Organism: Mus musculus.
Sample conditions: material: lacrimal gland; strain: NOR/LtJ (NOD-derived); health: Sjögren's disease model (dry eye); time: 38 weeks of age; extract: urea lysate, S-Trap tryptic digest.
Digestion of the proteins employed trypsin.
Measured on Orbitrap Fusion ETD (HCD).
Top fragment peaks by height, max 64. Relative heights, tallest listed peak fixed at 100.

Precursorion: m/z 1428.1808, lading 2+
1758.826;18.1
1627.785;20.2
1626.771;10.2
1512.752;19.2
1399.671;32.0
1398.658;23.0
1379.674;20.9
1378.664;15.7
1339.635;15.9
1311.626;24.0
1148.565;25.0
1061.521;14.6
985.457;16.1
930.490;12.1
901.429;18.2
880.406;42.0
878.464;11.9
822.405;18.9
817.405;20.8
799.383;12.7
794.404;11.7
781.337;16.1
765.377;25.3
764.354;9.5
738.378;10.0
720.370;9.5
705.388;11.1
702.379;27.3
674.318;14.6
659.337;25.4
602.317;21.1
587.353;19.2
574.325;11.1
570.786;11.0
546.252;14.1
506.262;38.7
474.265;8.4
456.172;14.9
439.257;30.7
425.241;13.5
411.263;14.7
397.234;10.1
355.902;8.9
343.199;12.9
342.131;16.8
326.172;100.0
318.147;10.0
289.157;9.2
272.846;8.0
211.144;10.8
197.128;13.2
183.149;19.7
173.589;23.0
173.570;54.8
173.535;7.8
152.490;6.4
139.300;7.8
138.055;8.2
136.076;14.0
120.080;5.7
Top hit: GYPIDLYYLMDLSYSMLDDLNNVK, confident
Formula: C130H195N27O41S2
Share of listed intensity explained: 45%
Bonds covered: 16 of 23
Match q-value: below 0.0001
Taxon: Mus musculus
Measured neutral mass: 2854.347 Da
Residues whose order the peaks leave open: Y2-P3, I4-D5, L9-M10, D11-L12, N21-K24
Annotated peaks:
y4: 474.27
y5 +L: 587.35
y6 +D: 702.38
y7 +D: 817.41
y8 +L: 930.49
y9 +M: 1061.52
y10 +S: 1148.57
y11 +Y: 1311.63
y12 +S: 1398.66
y14 +DL: 1626.77
y23^2: 1399.67
b3 +GYP: 318.15
b5 +ID: 546.25
b6 +L: 659.34
b7 +Y: 822.41
b8 +Y: 985.46
y3-NH3: 343.20
a7: 794.40
int(PID): 326.17
int(PIDL): 439.26
int(PIDLY): 602.32
imm Y: 136.08